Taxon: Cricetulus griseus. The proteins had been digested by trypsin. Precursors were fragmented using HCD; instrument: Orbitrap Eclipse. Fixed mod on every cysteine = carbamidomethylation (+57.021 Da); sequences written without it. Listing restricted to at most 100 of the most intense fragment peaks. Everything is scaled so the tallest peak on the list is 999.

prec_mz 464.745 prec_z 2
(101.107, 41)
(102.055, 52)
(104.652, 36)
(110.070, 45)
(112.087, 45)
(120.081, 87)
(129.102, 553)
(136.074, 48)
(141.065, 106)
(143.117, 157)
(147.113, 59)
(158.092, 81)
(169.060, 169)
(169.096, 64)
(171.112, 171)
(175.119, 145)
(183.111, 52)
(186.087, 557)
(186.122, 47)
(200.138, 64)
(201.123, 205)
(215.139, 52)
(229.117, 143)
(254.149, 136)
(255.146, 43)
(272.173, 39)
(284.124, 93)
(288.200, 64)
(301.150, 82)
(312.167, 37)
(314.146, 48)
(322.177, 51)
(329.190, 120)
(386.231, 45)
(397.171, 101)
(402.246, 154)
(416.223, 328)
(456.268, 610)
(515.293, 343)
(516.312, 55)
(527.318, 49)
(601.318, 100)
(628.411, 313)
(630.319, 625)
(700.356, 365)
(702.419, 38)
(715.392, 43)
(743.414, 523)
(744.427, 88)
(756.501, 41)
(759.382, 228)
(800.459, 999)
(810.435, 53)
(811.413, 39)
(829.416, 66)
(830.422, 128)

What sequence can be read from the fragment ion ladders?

From precursor m/z 464.745 and charge 2+, the neutral mass comes to 927.475 Da.

y ions, from the C-terminus, starting at water plus a proton (19.018):
y1 175.119: +156.101 = R
y2 272.173: +97.054 = P
y3 329.190: +57.017 = G
y4 416.223: +87.033 = S
y5 515.293: +99.070 = V
y6 630.319: +115.026 = D
y7 743.414: +113.095 = L/I
Taking the last y ion from MH+ leaves 185.07 = a gap that could be A + N, or G + Q

These steps get as far as {185.07}LDVSGPR, leaving the gaps open. Each L may be isoleucine.

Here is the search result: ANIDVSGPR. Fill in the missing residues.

AN weighs 185.080, for the gap of 185.07.
Calculated mass 927.477 Da; observed 927.475 Da.

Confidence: firm
Fragment ions:
- 112.09: imm. R-NH3
- 158.09: a2
- 169.06: b2-NH3
- 175.12: y1
- 186.09: b2
- 255.15: y2-NH3
- 272.17: y2
- 312.17: y3-NH3
- 329.19: y3
- 397.17: b4-NH3
- 416.22: y4
- 515.29: y5
- 630.32: y6
- 743.41: y7
Likely also present: KGDLLLNR (2+, m/z 464.78): b2 186.12, b3 301.15, y3 402.25, b5 527.32, y5 628.41, y7 800.46